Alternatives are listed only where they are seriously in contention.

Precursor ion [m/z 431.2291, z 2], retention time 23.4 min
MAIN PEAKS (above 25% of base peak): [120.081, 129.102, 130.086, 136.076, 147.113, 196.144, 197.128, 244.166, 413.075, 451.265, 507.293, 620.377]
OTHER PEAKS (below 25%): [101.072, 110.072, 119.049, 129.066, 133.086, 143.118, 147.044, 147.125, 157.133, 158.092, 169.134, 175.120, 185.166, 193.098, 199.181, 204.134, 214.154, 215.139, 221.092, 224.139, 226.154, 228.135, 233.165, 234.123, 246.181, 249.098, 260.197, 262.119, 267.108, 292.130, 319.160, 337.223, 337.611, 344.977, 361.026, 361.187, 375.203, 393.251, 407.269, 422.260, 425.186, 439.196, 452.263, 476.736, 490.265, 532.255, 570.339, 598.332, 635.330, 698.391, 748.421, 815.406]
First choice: YGAYFLK (0.98)
Mass error: +0.5 ppm | Backbone bonds with an ion: 6 of 6 | Neutral mass: 860.444 Da
Fragment assignments: 136.08 -> Y immonium; 120.08 -> F immonium; 147.11 -> y1; 129.10 -> y1-H2O; 130.09 -> y1-NH3; 292.13 -> b3; 698.39 -> y6; 260.20 -> y2; 570.34 -> y4; 193.10 -> a2; 221.09 -> b2; 407.27 -> y3; 439.20 -> int. GAYF

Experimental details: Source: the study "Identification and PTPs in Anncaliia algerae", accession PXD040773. Organism: Anncaliia algerae. Sample details: material: purified polar tubes from germinated spores; extract: 2.5% SDS extract. Proteins were cut into peptides with trypsin. Precursors were fragmented using HCD; instrument: Q Exactive HF.